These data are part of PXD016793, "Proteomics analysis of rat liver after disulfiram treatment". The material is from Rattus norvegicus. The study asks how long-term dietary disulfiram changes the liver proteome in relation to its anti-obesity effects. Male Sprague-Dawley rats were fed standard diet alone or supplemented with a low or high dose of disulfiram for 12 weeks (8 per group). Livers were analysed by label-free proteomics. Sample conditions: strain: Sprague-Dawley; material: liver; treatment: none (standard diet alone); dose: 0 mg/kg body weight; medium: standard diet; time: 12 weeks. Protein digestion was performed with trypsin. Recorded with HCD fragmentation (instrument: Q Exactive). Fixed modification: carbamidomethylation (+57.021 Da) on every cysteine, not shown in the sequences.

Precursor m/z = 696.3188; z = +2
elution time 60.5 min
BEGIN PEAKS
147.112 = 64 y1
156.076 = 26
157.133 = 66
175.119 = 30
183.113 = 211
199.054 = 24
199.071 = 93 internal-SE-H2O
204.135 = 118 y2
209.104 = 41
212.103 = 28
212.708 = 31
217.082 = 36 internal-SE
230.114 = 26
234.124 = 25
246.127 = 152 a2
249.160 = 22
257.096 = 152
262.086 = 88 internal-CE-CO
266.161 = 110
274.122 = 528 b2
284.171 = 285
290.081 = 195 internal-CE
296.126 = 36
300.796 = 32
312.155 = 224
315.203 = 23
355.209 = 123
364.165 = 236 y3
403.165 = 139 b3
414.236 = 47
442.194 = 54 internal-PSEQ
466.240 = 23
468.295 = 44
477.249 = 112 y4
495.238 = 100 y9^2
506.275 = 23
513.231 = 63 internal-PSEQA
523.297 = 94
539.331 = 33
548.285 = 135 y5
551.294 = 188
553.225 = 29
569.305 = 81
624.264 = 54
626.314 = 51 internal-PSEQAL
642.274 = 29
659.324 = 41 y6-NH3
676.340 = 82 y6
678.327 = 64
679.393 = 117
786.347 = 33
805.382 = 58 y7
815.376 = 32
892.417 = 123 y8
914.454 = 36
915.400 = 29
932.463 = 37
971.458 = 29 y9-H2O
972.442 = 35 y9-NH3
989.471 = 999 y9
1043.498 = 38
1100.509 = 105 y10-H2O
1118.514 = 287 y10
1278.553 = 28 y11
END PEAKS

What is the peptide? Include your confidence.
LCEPSEQALCGK
Est. probability: 99%

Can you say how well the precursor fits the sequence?
Calculation gives m/z 696.3183, hence an error of +0.7 ppm.

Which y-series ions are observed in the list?
y1, y2, y3, y4, y5, y6, y7, y8, y9, y10 and y11.

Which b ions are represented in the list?
b2 and b3.